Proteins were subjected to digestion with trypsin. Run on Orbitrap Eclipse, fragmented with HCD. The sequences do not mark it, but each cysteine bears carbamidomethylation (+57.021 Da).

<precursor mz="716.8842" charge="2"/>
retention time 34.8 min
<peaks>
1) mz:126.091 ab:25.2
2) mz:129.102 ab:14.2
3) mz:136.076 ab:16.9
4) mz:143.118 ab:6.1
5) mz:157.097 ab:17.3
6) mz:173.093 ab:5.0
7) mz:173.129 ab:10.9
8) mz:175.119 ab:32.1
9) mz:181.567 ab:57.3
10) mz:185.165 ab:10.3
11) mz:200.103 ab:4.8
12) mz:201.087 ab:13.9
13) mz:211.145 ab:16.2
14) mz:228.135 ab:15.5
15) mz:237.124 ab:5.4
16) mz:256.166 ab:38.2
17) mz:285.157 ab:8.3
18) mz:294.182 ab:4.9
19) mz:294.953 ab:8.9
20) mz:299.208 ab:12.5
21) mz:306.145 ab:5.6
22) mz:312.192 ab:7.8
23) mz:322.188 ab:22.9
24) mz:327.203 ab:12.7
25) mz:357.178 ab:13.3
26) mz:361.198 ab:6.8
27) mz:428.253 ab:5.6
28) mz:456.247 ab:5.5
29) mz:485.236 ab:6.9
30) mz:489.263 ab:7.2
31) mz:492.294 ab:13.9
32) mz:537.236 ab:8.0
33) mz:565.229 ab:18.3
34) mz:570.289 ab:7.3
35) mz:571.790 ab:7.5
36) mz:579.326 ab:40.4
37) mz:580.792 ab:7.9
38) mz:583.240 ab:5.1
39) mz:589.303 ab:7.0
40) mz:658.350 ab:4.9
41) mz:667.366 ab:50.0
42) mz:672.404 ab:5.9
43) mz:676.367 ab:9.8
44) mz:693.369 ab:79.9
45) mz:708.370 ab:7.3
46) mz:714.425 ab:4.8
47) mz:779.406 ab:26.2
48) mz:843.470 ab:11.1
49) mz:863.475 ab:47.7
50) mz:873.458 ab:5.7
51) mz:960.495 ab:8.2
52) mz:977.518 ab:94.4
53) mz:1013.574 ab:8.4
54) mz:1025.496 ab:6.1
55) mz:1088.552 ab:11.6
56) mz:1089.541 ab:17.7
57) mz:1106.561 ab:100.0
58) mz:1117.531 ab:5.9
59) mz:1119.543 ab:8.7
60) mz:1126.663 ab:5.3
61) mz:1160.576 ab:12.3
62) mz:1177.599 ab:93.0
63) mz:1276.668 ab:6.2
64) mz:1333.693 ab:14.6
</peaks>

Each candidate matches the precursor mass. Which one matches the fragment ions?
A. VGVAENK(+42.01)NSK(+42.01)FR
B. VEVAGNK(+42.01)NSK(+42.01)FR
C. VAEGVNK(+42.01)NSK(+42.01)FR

Option A. Match counts for b and y ions: 18 for A, 11 for B and 12 for C.

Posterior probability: 90%
Peak annotations: 126.091 is K(ac)-NH3 immonium, 129.102 is a2, 143.118 is K(ac) immonium, 157.097 is b2, 173.093 is internal AE-CO, 175.119 is y1, 201.087 is internal AE, 228.135 is internal GVA, 256.166 is b3, 285.157 is internal NK(+42.01), 299.208 is a4, 322.188 is y2, 327.203 is b4, 357.178 is internal GVAE, 428.253 is a5, 456.247 is b5, 485.236 is internal AENK(+42.01), 489.263 is y7^2+, 492.294 is y3, 570.289 is b6, 579.326 is y4, 580.792 is y9-NH3^2+, 589.303 is y9^2+, 693.369 is y5, 708.370 is parent-NH3^2+, 863.475 is y6, 960.495 is y7-NH3, 977.518 is y7, 1088.552 is y8-H2O, 1089.541 is y8-NH3, 1106.561 is y8, 1160.576 is y9-NH3, 1177.599 is y9, 1276.668 is y10, 1333.693 is y11